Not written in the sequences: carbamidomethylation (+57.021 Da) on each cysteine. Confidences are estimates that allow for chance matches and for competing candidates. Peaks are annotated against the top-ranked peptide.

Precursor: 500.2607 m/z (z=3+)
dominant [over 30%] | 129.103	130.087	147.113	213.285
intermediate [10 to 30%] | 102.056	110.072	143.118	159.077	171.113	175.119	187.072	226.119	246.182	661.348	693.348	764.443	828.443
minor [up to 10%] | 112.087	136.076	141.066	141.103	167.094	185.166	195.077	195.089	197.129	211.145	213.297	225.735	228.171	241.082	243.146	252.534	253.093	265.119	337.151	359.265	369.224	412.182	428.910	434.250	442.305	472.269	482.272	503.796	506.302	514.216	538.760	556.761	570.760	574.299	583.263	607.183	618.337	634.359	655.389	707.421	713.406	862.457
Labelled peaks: E immonium = 102.056, H immonium = 110.072, y1-H2O = 129.103, y1-NH3 = 130.087, a2 = 143.118, y1 = 147.113, b2 = 171.113, y2-H2O = 228.171, y2 = 246.182, y3 = 359.265, y4-CH4SO = 442.305, y4 = 506.302, b10(2+) = 570.760, y5 = 634.359, y12-CH4SO(2+) = 661.348, y12(2+) = 693.348, y6-CH4SO = 707.421, y7-CH4SO = 764.443, y7 = 828.443
Leading candidate: LGEENKGHQM(ox)LVK - 99%
Error: -0.5 ppm
Explained intensity: 52%
Cleavages seen: 8 of 12
Measured neutral mass: 1497.760 Da
Order not shown by the fragments: E3-K6, G7-H8

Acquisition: Antibody cross-linked to CNBr-activated Sepharose 4B, pull-down from membrane or nuclear extracts; target band excised from Coomassie-stained SDS-PAGE, in-gel digested; LC-MS/MS on Q Exactive or LTQ Orbitrap Velos. Sample conditions: material: SDS-PAGE gel band of immunoprecipitate; treatment: immunoprecipitation with monoclonal antibody; extract: antibody pull-down, in-gel digest. Peptides were generated by digestion with trypsin. Ions fragmented via HCD.